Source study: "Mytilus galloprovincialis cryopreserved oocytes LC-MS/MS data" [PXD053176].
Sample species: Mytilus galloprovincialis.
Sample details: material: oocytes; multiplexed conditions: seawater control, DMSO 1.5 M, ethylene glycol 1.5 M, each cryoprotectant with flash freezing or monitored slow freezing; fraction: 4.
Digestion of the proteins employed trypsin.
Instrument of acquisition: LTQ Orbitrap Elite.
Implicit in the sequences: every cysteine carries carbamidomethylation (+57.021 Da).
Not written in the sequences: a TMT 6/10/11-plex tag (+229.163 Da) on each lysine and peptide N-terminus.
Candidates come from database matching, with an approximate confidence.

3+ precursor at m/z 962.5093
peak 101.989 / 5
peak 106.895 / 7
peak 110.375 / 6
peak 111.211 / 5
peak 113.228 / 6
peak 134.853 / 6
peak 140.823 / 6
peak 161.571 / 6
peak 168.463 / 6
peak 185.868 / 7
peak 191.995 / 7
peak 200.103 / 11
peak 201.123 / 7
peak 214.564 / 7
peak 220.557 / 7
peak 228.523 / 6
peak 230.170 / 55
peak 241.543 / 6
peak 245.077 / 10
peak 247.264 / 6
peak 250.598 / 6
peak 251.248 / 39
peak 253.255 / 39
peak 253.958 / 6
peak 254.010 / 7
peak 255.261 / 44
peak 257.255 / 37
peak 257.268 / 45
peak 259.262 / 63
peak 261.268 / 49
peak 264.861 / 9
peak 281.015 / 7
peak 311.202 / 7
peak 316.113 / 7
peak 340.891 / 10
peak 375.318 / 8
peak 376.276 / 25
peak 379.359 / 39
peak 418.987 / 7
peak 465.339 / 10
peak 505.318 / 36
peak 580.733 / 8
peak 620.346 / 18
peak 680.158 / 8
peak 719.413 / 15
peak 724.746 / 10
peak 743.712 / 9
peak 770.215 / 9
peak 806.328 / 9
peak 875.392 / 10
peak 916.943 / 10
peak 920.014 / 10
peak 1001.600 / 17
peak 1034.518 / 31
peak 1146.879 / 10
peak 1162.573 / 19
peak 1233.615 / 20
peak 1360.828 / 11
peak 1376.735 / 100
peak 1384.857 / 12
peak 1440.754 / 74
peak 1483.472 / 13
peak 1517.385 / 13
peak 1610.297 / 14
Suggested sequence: KM[Oxidation]FDSIEDIVAQADEVDEK (confidence 90%)
Elemental formula: C117[13C]12H208N25[15N]3O43S; Theoretical neutral mass: 2884.4984 Da; Error: +2.6 ppm; Bond coverage: 8 of 18; Protein match: Dolichyl-diphosphooligosaccharide--protein glycosyltransferase subunit 2 (MGAL_10B046486, A0A8B6DX16); Residues: 175-193; Species: Mytilus galloprovincialis
Annotated peaks: 1440.754 (b8); 230.170 (whole tag); 505.318 (y2); 1034.518 (y7); 376.276 (y1); 1233.615 (y9); 1162.573 (y8); 620.346 (y3); 719.413 (y4); 316.113 (internal ADE)